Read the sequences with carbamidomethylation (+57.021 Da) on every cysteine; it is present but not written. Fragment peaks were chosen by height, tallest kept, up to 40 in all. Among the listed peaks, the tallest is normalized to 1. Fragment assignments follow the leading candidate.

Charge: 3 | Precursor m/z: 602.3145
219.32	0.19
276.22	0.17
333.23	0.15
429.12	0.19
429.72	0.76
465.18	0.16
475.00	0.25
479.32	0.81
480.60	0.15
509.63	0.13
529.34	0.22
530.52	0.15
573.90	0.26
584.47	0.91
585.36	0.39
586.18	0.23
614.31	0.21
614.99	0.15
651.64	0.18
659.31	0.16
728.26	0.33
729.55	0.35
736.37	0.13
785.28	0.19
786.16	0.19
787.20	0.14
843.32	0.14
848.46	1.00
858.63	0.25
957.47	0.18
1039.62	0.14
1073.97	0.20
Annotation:
| m/z | ion |
|---|---|
| 219.32 | b2 |
| 333.23 | y3 |
| 429.72 | b8^2 |
| 479.32 | b9^2 |
| 509.63 | y10^2 |
| 573.90 | y11^2 |
| 614.31 | y6-18 or y12-18^2 |
| 659.31 | b6 |
| 728.26 | b14-18^2 |
| 848.46 | y8 |
| 858.63 | b8 |
| 957.47 | b9 |
Hits: {"FALEVVQAVTDEIGADK": "90%"}
Modifications: none
Calculated mass: 1803.9254 Da
Mass error: -2.1 ppm
Matched intensity: 49%
Backbone bonds with an ion: 6 of 16
Source protein: Putative 12-oxophytodienoate reductase 11 (OPR11, B9FSC8)
Species: Oryza sativa
Measured neutral mass: 1803.922 Da
Stretches of unproven order: F1-A2, L3-V6, T10-G14, A15-K17

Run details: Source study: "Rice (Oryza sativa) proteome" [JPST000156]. The origin of the sample is Oryza sativa. Recorded for this sample: material: undifferentiated cultured cells; extract: tryptic digest; fraction: IEF fraction 1. The protease used was trypsin. Instrument of acquisition: LTQ Orbitrap. Fragments were measured at unit resolution, so match them within 0.5 m/z.